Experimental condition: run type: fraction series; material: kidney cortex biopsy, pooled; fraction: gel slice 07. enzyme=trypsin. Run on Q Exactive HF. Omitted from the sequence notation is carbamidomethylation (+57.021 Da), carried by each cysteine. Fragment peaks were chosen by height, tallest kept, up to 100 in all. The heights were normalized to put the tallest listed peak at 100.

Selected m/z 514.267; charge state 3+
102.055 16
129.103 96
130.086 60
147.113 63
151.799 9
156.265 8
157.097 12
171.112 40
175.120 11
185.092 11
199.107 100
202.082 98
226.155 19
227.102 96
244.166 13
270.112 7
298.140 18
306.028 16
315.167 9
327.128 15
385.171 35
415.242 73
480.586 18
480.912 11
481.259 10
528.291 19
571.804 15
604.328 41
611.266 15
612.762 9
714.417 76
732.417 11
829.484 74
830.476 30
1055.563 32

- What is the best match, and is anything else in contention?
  {"TPEASPEPKDQTLK": 0.99}

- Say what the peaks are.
  102.06 is imm. E, 129.10 is y(1)-H2O, 130.09 is y(1)-NH3, 147.11 is y(1), 157.10 is internal SP-CO, 171.11 is a(2), 185.09 is internal SP, 199.11 is b(2), 226.16 is internal PK, 227.10 is internal PE, 298.14 is internal PEA, 385.17 is internal PEAS, 415.24 is y(7)(2+), 480.59 is y(13)(3+), 528.29 is y(9)(2+), 571.80 is y(10)(2+), 604.33 is y(5), 611.27 is internal PEASPE, 714.42 is y(6)-H2O, 732.42 is y(6), 829.48 is y(7), 1055.56 is y(9)